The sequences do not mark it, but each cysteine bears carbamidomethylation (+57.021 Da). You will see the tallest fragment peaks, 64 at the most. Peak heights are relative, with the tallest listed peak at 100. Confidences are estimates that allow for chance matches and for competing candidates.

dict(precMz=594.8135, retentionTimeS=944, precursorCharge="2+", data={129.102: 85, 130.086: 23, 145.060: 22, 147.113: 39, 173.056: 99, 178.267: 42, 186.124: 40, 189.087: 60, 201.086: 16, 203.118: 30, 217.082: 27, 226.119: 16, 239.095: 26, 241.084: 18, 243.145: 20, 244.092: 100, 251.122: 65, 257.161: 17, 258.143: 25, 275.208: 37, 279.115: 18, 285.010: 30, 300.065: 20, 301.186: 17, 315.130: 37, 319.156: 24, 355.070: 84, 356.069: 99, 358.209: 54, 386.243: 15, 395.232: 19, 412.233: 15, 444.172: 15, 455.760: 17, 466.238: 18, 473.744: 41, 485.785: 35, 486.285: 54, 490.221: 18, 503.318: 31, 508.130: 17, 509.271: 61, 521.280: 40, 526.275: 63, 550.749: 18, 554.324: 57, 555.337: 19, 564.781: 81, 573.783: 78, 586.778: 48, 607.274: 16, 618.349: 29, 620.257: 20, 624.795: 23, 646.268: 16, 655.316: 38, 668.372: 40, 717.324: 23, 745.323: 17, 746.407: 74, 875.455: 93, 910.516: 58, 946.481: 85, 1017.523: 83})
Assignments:
147.113 y1
301.186 y3
358.209 y4
554.324 y6
668.372 y7
910.516 y9
455.760 y9 2+
521.280 y10 2+
279.115 b2
129.102 y1-H2O
130.086 y1-NH3
186.124 y2-H2O
251.122 a2
Leading candidate: FMNKNPVGPGK (confidence 0.99)
Modified residues: none
Monoisotopic mass: 1187.6121 Da
Share of listed intensity explained: 22%
Backbone bonds with an ion: 7 of 10
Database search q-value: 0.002
From protein: Radial spoke head 1 homolog (Rsph1, Q8VIG3)
Protein's organism: Mus musculus
Precursor neutral mass: 1187.612 Da
Residues whose order the peaks leave open: N3-K4, P6-V7, P9-G10
Probably co-isolated: SEGKEDVDKMQVDQEEGGHQK, 4+, precursor 594.02. Ions: b2 217.082, y3 412.233, y5 526.275, b6 646.268, y6 655.316

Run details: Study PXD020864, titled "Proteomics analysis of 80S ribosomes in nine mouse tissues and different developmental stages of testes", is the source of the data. Organism of origin: Mus musculus. Experimental condition: material: testis; time: adult; extract: 80S ribosome (monosome) proteins. Enzyme: trypsin. Precursors were fragmented using HCD; instrument: Orbitrap Fusion Lumos.